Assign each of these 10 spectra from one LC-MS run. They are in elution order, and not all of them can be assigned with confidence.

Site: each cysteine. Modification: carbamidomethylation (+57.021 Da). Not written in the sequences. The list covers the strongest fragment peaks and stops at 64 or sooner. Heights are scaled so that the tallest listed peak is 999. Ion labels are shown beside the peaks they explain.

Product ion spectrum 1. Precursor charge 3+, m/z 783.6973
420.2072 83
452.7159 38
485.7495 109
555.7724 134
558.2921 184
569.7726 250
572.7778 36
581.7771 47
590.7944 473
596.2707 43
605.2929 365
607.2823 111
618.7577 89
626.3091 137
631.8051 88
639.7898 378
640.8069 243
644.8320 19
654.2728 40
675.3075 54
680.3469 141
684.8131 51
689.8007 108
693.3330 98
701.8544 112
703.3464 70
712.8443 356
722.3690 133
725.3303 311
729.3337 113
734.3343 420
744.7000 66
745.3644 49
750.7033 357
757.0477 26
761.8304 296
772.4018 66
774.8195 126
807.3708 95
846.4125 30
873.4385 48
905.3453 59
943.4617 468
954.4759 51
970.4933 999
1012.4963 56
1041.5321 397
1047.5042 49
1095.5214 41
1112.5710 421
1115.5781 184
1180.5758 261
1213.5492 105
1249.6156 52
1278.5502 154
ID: no reliable match

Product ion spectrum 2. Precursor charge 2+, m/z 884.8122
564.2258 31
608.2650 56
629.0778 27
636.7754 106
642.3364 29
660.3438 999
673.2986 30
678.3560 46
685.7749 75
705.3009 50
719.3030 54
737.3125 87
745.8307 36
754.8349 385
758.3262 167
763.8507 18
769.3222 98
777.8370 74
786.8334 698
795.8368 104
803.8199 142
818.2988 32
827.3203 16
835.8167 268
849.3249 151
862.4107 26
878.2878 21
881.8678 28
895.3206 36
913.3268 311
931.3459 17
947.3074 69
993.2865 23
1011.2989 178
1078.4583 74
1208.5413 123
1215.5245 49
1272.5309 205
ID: not identified

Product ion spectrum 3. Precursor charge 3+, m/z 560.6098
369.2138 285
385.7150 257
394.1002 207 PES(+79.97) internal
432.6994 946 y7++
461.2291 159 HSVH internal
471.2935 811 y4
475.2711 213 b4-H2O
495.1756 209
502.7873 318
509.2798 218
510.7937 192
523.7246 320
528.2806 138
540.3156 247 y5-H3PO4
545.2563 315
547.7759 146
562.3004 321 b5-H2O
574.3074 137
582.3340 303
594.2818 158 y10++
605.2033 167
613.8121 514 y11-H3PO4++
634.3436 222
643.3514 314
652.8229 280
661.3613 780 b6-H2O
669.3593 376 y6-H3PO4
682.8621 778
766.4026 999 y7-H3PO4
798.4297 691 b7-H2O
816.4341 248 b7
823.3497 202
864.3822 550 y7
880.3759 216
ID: ELLHSVHPES(+79.97)PNLK, 90%
Chemical formula: C71H115N20O25P | Calculated mass: 1678.8080 Da | Mass error: -0.2 ppm

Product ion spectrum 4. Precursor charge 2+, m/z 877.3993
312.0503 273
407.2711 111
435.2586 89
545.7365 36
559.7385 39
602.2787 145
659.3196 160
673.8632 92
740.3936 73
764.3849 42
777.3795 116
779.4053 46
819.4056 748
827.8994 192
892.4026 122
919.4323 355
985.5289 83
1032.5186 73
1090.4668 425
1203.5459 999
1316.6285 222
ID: unknown

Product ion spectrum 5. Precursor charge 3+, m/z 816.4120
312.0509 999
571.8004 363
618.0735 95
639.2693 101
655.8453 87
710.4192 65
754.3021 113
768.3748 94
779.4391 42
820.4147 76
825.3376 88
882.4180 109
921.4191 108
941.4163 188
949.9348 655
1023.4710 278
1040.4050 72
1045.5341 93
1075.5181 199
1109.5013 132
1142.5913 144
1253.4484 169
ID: no confident match

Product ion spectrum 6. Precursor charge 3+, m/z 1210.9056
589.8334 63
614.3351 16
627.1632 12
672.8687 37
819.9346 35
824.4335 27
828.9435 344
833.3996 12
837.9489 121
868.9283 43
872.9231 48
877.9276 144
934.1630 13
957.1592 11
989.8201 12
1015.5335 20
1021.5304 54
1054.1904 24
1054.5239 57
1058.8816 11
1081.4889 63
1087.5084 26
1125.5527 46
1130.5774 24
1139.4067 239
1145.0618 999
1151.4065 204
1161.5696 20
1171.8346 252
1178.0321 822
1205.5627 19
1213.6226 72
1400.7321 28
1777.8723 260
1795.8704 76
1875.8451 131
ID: unidentified

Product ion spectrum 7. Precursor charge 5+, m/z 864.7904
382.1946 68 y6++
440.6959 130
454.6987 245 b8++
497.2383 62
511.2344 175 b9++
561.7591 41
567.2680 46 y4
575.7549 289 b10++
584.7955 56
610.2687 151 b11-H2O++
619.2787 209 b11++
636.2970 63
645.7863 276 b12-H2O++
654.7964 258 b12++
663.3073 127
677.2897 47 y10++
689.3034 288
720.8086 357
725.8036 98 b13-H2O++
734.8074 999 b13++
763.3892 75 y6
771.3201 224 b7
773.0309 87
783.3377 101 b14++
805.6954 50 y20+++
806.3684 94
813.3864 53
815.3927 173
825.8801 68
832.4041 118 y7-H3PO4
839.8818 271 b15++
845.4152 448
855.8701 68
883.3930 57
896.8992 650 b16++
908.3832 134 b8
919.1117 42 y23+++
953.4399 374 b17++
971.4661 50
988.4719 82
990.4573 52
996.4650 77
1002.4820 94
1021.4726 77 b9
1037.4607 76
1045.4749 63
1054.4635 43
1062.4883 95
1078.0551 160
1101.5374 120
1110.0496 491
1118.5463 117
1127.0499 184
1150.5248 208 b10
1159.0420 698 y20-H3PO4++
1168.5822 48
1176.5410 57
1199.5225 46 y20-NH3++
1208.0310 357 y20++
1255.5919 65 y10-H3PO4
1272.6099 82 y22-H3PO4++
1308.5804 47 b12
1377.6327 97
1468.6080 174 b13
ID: DREGPTDHLESACPLNLPLQNNHTAADM(+15.99)YLS(+79.97)PVRS(+79.97)PK, 65%; alternatively DREGPTDHLESACPLNLPLQNNHTAADM(+15.99)Y(+79.97)LSPVRS(+79.97)PK, 15%; alternatively DREGPTDHLESACPLNLPLQNNHT(+79.97)AADM(+15.99)YLSPVRS(+79.97)PK, 10%
Localization is not certain.

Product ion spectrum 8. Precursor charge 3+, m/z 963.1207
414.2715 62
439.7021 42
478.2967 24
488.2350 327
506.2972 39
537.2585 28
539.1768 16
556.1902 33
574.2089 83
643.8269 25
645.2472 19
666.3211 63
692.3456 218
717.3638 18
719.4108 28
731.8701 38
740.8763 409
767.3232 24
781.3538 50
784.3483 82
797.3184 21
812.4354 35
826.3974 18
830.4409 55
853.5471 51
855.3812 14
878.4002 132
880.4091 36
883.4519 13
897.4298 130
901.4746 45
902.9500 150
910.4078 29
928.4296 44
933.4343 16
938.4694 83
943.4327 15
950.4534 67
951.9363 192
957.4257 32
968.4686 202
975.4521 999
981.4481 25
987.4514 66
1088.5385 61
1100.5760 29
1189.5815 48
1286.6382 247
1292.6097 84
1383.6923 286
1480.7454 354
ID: unknown

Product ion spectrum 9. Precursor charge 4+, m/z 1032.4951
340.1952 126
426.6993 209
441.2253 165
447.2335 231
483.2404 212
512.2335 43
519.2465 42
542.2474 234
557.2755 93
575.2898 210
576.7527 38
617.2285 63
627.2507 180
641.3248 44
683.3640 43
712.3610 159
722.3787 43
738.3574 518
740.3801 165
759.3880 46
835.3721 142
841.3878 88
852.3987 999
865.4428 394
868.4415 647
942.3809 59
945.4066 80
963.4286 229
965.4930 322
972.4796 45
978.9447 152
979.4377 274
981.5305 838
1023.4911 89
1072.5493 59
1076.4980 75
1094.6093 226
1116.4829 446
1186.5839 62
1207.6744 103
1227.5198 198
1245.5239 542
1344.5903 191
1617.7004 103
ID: unknown

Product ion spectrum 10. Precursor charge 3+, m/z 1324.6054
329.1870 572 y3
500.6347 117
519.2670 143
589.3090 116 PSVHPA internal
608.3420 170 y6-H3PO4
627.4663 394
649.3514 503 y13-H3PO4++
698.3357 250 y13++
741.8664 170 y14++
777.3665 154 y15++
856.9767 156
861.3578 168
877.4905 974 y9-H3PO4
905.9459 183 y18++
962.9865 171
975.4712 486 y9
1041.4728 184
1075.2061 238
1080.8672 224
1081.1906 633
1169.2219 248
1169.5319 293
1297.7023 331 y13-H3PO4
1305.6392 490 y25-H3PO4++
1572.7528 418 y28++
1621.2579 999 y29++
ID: QIQPS(+79.97)PPWSYDQSYQYLGSIASPSVHPATPIS(+79.97)PGR, 70%

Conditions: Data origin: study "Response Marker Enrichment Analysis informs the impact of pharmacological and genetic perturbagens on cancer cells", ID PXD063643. The sample originates from Homo sapiens. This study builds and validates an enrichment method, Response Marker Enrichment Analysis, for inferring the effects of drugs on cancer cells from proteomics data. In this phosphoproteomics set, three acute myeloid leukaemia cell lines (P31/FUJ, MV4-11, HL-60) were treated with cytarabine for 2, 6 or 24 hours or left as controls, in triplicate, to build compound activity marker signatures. The digest was prepared with trypsin. Instrument: Q Exactive.